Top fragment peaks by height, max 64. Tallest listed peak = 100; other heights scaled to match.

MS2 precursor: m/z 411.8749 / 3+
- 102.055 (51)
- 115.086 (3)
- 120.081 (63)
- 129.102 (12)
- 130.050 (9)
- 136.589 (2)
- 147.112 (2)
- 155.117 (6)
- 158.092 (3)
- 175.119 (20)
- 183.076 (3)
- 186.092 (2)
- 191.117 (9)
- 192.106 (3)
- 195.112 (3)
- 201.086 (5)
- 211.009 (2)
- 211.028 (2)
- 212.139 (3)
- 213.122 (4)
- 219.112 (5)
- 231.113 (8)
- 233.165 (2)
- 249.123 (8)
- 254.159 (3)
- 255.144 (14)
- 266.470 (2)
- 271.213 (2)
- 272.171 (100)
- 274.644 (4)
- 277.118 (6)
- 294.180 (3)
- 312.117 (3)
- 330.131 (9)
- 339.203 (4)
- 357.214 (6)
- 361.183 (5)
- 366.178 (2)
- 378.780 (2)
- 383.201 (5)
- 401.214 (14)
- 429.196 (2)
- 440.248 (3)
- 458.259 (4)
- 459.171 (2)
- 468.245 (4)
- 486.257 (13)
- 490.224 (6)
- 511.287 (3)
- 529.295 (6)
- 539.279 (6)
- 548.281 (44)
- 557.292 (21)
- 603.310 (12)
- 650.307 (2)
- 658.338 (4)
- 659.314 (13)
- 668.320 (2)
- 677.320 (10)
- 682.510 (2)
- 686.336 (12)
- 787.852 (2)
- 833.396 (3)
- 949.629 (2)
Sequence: KVEEAEFEPR (prob. 99%)
Modified residues: none; Calculated monoisotopic mass: 1232.6037 Da; Precursor mass error: -0.7 ppm; Explained intensity: 80%; Bonds covered: 7 of 9; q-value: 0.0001; Protein: HP domain-containing protein (Mp_1g24640, A0AAF6ATW4); Residues: 131-140; Precursor neutral mass: 1232.603 Da
Explained peaks: 272.17 = y2, 120.08 = imm(F), 102.06 = imm(E), 548.28 = y4, 557.29 = b5, 175.12 = y1, 255.14 = y2-NH3, 401.21 = y3, 659.31 = y5-H2O, 486.26 = b4, 686.34 = b6, 677.32 = y5, 330.13 = internal EEA, 249.12 = internal EF-CO, 357.21 = b3, 277.12 = internal EF, 529.30 = a5, 539.28 = b5-H2O, 201.09 = internal EA, 383.20 = y3-H2O, 274.64 = y4^2, 468.25 = b4-H2O, 339.20 = b3-H2O, 658.34 = a6, 458.26 = a4, 312.12 = internal EEA-H2O, 183.08 = internal EA-H2O, 254.16 = y2-H2O, 158.09 = y1-NH3, 833.40 = b7, 192.11 = y3-H2O^2, 429.20 = internal VEEA, 136.59 = y2^2, 459.17 = internal EEAE, 668.32 = b6-H2O

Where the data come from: Sample organism: Marchantia polymorpha. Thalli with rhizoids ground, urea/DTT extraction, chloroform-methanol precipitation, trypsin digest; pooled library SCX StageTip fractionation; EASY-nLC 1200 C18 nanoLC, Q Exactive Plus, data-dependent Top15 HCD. Experimental condition: run type: fraction series; material: thallus with rhizoids; pooled conditions: Tak-1, Tak-2, Mpfer-1, Mpmri-1; extract: strong cation exchange fractionation; fraction: SCX fraction 7. Cleavage enzyme: trypsin. Precursors were fragmented using HCD; instrument: Q Exactive Plus.